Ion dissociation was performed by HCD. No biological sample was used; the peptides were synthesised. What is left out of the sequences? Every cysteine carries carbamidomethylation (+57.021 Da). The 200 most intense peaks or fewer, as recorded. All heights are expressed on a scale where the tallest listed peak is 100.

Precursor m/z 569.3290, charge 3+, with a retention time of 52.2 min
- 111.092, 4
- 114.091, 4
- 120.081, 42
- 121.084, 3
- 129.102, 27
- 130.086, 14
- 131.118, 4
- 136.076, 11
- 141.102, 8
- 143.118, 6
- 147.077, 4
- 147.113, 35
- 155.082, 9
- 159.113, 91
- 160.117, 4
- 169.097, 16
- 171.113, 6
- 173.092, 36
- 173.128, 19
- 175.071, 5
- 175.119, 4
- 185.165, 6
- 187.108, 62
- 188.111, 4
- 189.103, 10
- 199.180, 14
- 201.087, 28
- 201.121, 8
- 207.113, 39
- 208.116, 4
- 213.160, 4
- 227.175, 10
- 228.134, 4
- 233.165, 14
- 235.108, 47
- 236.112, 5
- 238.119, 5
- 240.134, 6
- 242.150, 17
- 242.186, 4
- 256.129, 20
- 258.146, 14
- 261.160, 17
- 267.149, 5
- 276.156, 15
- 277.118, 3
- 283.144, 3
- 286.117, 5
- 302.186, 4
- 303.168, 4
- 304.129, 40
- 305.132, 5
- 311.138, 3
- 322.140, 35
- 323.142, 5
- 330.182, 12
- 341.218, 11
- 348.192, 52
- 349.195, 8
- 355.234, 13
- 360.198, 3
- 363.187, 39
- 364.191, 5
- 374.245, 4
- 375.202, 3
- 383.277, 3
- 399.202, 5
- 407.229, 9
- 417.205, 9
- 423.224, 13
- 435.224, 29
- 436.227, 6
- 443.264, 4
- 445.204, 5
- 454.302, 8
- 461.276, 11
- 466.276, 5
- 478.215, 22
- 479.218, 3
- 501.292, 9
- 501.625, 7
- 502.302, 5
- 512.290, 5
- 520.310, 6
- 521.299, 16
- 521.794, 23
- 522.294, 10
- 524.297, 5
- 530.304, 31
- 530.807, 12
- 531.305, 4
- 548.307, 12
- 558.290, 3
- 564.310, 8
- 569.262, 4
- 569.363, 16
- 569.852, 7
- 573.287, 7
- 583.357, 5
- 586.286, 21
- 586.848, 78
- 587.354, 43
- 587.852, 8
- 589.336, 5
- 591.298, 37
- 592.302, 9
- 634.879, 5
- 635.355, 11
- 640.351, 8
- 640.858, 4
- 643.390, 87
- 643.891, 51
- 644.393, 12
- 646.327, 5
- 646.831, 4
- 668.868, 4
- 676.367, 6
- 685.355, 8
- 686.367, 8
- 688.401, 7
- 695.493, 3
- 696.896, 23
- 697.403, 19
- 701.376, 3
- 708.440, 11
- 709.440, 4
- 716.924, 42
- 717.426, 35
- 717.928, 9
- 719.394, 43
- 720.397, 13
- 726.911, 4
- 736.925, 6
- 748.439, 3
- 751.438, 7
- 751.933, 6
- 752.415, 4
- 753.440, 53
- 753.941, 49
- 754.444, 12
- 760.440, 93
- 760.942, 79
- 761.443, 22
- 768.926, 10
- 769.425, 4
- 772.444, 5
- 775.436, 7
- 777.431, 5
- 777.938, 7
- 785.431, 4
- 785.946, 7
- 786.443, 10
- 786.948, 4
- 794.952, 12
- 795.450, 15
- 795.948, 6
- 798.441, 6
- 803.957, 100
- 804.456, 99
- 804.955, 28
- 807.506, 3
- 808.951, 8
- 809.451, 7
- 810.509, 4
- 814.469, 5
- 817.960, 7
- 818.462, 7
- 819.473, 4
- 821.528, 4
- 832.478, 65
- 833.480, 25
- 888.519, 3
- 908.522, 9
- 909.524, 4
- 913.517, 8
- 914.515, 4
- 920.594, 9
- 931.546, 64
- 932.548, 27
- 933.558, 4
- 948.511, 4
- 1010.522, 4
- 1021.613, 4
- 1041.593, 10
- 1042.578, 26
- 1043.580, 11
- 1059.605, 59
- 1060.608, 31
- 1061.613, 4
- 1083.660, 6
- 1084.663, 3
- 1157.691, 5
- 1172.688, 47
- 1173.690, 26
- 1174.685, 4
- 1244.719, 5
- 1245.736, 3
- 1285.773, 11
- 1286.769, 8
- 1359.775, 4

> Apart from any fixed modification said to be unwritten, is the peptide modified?
Modifications to report: none.

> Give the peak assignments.
803.957 -> y14^2; 804.456 -> y14^2 isotope; 760.440 -> y13^2; 159.113 -> a2; 643.390 -> y11^2; 760.942 -> y13^2 isotope; 586.848 -> y10^2; 832.478 -> y7; 931.546 -> y8; 187.108 -> b2; 1059.605 -> y9; 348.192 -> int. SFL; 643.891 -> y11^2 isotope; 235.108 -> int. SF; 1172.688 -> y10; 587.354 -> y10^2 isotope; 719.394 -> y6; 120.081 -> Imm-F; 716.924 -> y12^2; 304.129 -> int. SSF-H2O; 363.187 -> y3; 207.113 -> int. SF-CO; 591.298 -> y5; 173.092 -> y3-H2O^2; 147.113 -> y1; 717.426 -> y12^2 isotope; 322.140 -> int. SSF; 530.304 -> y9^2; 1060.608 -> y9 isotope; 435.224 -> int. SSFL; 804.955 -> y14^2 2nd isotope; 932.548 -> y8 isotope; 129.102 -> y1-H2O; 1173.690 -> y10 isotope; 1042.578 -> y9-NH3; 833.480 -> y7 isotope; 521.794 -> y9-NH3^2; 478.215 -> y4; 761.443 -> y13^2 2nd isotope; 256.129 -> b3-H2O; 242.150 -> int. LQ; 261.160 -> int. FL; 169.097 -> b2-H2O; 521.299 -> y9-H2O^2; 276.156 -> y2; 795.450 -> y14-NH3^2; 233.165 -> int. FL-CO; 130.086 -> y1-NH3; 258.146 -> y2-H2O; 199.180 -> int. LL-CO; 355.234 -> int. LLQ; 720.397 -> y6 isotope; 330.182 -> int. SFL-H2O; 530.807 -> y9^2 isotope; 794.952 -> y14-H2O^2; 644.393 -> y11^2 2nd isotope; 461.276 -> int. SFLL; 1043.580 -> y9-NH3 isotope; 1285.773 -> y11; 341.218 -> int. LQV; 227.175 -> int. LL; 522.294 -> y9-NH3^2 isotope; 1041.593 -> y9-H2O; 717.928 -> y12^2 2nd isotope; 592.302 -> y5 isotope; 349.195 -> int. SFL isotope; 454.302 -> int. LLQV; 587.852 -> y10^2 2nd isotope; 1286.769 -> y11 isotope; 573.287 -> y5-H2O; 775.436 -> b7; 751.438 -> y13-H2O^2; 795.948 -> y14-NH3^2 isotope; 185.165 -> int. VL-CO; 436.227 -> int. SSFL isotope; 751.933 -> y13-H2O^2 isotope; 305.132 -> int. SSF-H2O isotope; 323.142 -> int. SSF isotope; 236.112 -> int. SF isotope; 466.276 -> y8^2; 502.302 -> int. FLLQ; 634.879 -> y11-NH3^2; 364.191 -> y3 isotope; 814.469 -> y7-H2O; 175.071 -> int. SS; 228.134 -> int. QV; 1061.613 -> y9 2nd isotope; 933.558 -> y8 2nd isotope; 160.117 -> a2 isotope; 242.186 -> int. LK; 188.111 -> b2 isotope; 1174.685 -> y10 2nd isotope; 531.305 -> y9^2 2nd isotope; 213.160 -> int. VL; 374.245 -> int. FLL; 147.077 -> int. SS-CO; 208.116 -> int. SF-CO isotope; 360.198 -> y6^2; 479.218 -> y4 isotope; 701.376 -> y6-H2O; 121.084 -> Imm-F isotope

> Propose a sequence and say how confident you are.
VSSFLLQVLKLDSEK [firm, 99%]

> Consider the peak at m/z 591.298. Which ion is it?
m/z 591.298 is y5: the last 5 residues (LDSEK), charge 1+.